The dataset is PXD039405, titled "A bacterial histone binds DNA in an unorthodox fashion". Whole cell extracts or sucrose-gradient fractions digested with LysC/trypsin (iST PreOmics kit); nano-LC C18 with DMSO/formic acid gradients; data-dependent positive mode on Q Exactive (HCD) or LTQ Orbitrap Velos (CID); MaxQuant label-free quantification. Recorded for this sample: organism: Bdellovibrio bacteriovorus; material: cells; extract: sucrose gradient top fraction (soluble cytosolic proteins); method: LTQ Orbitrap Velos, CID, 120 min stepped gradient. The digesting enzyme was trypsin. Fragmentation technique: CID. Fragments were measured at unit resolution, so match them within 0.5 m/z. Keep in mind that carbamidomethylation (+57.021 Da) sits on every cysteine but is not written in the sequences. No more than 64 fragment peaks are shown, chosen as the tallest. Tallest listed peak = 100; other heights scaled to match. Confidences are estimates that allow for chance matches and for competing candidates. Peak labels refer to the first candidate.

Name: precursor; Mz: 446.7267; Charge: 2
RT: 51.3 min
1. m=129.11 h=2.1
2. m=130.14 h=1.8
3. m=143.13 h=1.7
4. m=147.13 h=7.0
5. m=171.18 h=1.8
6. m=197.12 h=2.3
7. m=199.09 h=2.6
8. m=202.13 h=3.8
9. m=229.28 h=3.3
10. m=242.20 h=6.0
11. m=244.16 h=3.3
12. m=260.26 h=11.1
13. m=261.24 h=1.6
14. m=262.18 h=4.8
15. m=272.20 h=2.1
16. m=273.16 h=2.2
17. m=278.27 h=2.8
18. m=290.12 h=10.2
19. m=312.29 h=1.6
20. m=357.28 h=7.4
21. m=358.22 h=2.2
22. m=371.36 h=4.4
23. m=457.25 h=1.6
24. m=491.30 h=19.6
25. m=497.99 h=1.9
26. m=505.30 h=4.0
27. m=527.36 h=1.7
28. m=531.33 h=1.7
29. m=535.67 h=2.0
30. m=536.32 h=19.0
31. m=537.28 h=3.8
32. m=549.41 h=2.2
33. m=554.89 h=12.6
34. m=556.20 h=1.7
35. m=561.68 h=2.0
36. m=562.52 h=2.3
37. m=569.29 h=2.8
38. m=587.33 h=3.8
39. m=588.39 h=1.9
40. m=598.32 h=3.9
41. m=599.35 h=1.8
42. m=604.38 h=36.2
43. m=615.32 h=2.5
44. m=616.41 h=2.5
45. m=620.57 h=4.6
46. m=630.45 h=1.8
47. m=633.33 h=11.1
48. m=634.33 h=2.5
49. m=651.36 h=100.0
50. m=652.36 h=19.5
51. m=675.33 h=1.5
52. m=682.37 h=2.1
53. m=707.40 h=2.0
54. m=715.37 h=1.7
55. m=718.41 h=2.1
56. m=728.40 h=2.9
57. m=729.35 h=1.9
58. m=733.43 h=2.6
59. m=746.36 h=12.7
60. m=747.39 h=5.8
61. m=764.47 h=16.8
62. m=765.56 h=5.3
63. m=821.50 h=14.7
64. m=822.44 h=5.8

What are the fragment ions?
147.13,y1 +K
260.26,y2 +L
536.32,y4 +M(+15.99)E
651.36,y5 +D
764.47,y6 +I
821.50,y7 +G
357.28,b4
633.33,b6 +M(+15.99)E
746.36,b7 +L
371.36,y3-H2O
615.32,b6-H2O
728.40,b7-H2O
718.41,a7
358.22,b4 M+1
537.28,y4 M+1
652.36,y5 M+1
765.56,y6 M+1
822.44,y7 M+1

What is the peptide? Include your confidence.
AGIDM(+15.99)ELK
ID confidence: firm

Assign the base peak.
m/z 651.36: y5, the last 5 residues (DMELK), charge 1+.

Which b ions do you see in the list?
b4, b6 and b7.

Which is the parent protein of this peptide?
Peptide ABC transporter substrate-binding protein (AZI85_11030, A0A150WCA6, Bdellovibrio bacteriovorus), residues 406 to 413; the same sequence is also encoded elsewhere (other genes: 3).

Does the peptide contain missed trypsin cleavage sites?
It has none.